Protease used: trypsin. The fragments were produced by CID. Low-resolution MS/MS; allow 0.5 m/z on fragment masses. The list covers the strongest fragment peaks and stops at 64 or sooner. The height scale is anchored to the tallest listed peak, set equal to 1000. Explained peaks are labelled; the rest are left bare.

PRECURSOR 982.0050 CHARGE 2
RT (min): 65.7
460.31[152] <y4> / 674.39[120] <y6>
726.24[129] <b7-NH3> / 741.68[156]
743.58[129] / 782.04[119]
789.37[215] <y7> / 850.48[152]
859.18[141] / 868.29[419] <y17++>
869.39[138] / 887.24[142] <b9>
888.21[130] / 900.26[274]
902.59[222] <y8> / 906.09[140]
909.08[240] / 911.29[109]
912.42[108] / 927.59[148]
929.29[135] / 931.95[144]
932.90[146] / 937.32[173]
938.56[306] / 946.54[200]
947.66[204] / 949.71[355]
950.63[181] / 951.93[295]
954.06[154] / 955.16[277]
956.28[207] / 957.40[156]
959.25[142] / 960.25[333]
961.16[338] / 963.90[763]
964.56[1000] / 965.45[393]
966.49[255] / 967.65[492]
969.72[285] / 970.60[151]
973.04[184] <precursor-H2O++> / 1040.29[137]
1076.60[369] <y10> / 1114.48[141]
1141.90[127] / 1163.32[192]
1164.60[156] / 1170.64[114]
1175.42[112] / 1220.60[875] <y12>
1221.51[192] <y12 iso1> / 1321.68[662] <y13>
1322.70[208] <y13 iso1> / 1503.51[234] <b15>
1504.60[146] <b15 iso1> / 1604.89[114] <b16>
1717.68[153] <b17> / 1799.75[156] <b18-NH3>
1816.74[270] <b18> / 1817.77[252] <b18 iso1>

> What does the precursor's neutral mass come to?
Take the m/z, subtract 1.00728, multiply what remains by 2, and you get 1961.995 Da.

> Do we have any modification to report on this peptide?
None to report.

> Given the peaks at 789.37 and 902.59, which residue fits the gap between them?
The interval measures 113.22 and matches leucine or isoleucine (L/I), residue mass 113.08.

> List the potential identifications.
1. DIENGLTGSSSLDDVTLVK: confident

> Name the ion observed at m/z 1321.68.
mz=1321.68; ion=y13; description=the last 13 residues (TGSSSLDDVTLVK), charge 1+

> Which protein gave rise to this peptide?
G8 domain-containing protein (A0A8W8NM56), residues 830 to 848.

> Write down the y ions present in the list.
y4, y6, y7, y8, y10, y12, y13 and y17.

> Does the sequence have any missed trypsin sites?
No missed sites.